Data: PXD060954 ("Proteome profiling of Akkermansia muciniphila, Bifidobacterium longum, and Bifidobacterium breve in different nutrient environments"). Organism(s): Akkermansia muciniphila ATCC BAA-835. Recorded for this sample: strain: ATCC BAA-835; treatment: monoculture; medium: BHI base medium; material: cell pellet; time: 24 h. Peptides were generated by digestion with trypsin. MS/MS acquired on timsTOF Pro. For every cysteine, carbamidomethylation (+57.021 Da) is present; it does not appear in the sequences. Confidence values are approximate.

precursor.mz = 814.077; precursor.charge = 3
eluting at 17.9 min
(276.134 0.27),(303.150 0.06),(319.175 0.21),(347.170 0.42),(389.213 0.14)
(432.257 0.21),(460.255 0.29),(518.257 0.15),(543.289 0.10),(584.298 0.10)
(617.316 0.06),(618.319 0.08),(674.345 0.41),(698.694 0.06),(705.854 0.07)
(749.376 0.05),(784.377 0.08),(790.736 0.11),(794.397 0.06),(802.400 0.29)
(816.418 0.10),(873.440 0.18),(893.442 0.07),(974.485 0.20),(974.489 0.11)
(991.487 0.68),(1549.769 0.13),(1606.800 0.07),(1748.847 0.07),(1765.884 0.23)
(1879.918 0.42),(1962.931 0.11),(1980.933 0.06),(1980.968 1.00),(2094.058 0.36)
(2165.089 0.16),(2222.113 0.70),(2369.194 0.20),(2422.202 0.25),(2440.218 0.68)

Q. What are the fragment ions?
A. y_3 389.213; y_4 518.257; y_6 674.345; y_7 802.400; y_8 873.440; y_9 974.489; y_13^2 705.854; y_16 1765.884; y_17 1879.918; y_18 1980.968; y_19 2094.058; y_20 2165.089; y_21 2222.113; y_22 2369.194; b_3 276.134; b_4 347.170; b_5 460.255; b_11^2 584.298; b_6-H2O 543.289; b_15-H2O 1549.769; a_4 319.175; a_5 432.257; parent 2440.218

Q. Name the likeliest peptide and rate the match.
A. AFGAITNQNIHDALTAQGVEVDR, confident

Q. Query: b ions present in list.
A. b3, b4, b5 and b11.

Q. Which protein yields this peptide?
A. Large ribosomal subunit protein bL9 (rplI, B2URE5), residues 92 to 114.

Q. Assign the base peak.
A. The identity of the m/z 1980.968 peak is y_18: the last 18 residues (TNQNIHDALTAQGVEVDR), charge 1+.

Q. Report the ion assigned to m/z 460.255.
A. What appears at m/z 460.255 is b_5, namely the first 5 residues (AFGAI), charge 1+.